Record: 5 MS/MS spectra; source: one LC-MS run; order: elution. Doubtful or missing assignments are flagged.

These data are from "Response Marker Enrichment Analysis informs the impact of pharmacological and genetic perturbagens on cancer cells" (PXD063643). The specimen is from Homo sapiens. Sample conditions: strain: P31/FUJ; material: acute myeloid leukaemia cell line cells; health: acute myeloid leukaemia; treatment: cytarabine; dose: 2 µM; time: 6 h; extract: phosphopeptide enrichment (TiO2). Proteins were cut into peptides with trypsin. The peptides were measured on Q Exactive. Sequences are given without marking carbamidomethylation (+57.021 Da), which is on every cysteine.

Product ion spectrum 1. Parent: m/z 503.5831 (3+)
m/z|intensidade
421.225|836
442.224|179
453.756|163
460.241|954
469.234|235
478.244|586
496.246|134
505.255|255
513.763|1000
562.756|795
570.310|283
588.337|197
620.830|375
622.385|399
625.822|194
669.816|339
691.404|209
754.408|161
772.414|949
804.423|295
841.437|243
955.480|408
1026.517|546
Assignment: AVTIANS[Phospho]PSKPSEK
Estimated confidence: 99%
Species: Homo sapiens
Precursor neutral mass: 1507.727 Da
Order not shown by the fragments: A1-V2, T3-I4, A5-S7, P8-S9, P11-K14
Peaks accounted for:
460.241,y4
588.337,y5
772.414,y7
562.756,y10^2
669.816,y12^2
442.224,y4-H2O
754.408,y7-H2O
841.437,y8-H3PO4
421.225,y8-H3PO4^2
955.480,y9-H3PO4
478.244,y9-H3PO4^2
1026.517,y10-H3PO4
513.763,y10-H3PO4^2
570.310,y11-H3PO4^2
620.830,y12-H3PO4^2

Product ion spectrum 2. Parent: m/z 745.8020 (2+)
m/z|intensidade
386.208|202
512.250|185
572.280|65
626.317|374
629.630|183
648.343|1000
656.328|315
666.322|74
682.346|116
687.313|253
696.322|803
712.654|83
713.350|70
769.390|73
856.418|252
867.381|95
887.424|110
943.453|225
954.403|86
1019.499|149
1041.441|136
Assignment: TNSM[Oxidation]SSSGLGS[Phospho]PNR
Estimated confidence: 85%
Species: Homo sapiens
Precursor neutral mass: 1489.589 Da
Order not shown by the fragments: T1-M4, S7-S11, P12-R14
Peaks accounted for:
386.208,y3
867.381,y8
954.403,y9
1041.441,y10
512.250,y5-H3PO4
769.390,y8-H3PO4
856.418,y9-H3PO4
943.453,y10-H3PO4

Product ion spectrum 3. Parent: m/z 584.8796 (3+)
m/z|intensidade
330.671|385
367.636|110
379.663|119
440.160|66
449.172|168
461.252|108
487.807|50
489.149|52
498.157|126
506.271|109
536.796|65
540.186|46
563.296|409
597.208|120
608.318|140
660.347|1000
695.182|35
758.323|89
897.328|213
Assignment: YHGHS[Phospho]MSDPGVS[Phospho]YR
Estimated confidence: 35%
Not ruled out: YHGHSMS[Phospho]DPGVS[Phospho]YR - 20%
Precursor neutral mass: 1751.617 Da
Peaks accounted for under the best match:
758.323,y6
379.663,y6^2
498.157,b8^2
506.271,y4-H3PO4
563.296,y5-H3PO4
660.347,y6-H3PO4
330.671,y6-H3PO4^2
897.328,b8-H3PO4
449.172,b8-H3PO4^2
489.149,b8-H2O^2

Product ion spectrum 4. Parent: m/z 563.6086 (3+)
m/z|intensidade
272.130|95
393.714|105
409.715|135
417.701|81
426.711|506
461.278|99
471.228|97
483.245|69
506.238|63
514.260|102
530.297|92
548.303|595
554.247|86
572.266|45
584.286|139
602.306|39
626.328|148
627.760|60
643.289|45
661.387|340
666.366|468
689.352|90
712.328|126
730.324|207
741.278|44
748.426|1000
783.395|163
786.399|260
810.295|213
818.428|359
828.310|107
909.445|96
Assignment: SKS[Phospho]DATASISLSSNLK
Estimated confidence: 50%
Not ruled out: S[Phospho]KSDATASISLSSNLK - 35%; SKSDAT[Phospho]ASISLSSNLK - 10%
Species: Homo sapiens
Precursor neutral mass: 1687.804 Da
Peaks accounted for under the best match:
461.278,y4
548.303,y5
661.387,y6
748.426,y7
741.278,b7
828.310,b8
530.297,y5-H2O
471.228,b5-H3PO4
572.266,b6-H3PO4
730.324,b8-H3PO4
810.295,b8-H2O

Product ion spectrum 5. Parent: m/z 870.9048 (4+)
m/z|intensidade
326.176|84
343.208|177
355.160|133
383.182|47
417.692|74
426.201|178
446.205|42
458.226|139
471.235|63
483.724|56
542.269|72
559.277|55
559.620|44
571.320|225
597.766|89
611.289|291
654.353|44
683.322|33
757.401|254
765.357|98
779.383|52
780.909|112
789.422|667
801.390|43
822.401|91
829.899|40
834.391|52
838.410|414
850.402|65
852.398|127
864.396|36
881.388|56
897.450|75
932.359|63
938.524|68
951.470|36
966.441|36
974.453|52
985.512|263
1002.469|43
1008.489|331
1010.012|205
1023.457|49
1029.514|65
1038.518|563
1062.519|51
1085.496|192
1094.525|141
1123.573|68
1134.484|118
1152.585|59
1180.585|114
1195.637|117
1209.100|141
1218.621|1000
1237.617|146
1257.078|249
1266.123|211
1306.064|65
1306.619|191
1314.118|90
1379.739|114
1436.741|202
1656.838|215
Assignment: RNEAAS[Phospho]PGSGGGGGGLGPGAHGYGPSPIDLWLDAPR
Estimated confidence: 99%
Species: Homo sapiens
Precursor neutral mass: 3479.590 Da
Order not shown by the fragments: R1-A4, S6-S9, G15-L16, P18-A20, G22-Y23, P25-S26, P27-I28, L32-D33, A34-R36
Peaks accounted for:
343.208,y3
571.320,y5
757.401,y6
985.512,y8
1195.637,y10
1379.739,y12
1436.741,y13
1656.838,y15
897.450,y16^2
1010.012,y19^2
1038.518,y20^2
1123.573,y22^2
1180.585,y24^2
1209.100,y25^2
1237.617,y26^2
1266.123,y27^2
471.235,b4
542.269,b5
1306.064,b29^2
326.176,y3-NH3
1029.514,y20-H2O^2
611.289,b6-H3PO4
765.357,b8-H3PO4
383.182,b8-H3PO4^2
852.398,b9-H3PO4
932.359,b9-H2O
966.441,b11-H3PO4
483.724,b11-H3PO4^2
1023.457,b12-H3PO4
597.766,b15-H3PO4^2
1002.469,b24-H3PO4^2
1134.484,b26-H2O^2
1257.078,b29-H3PO4^2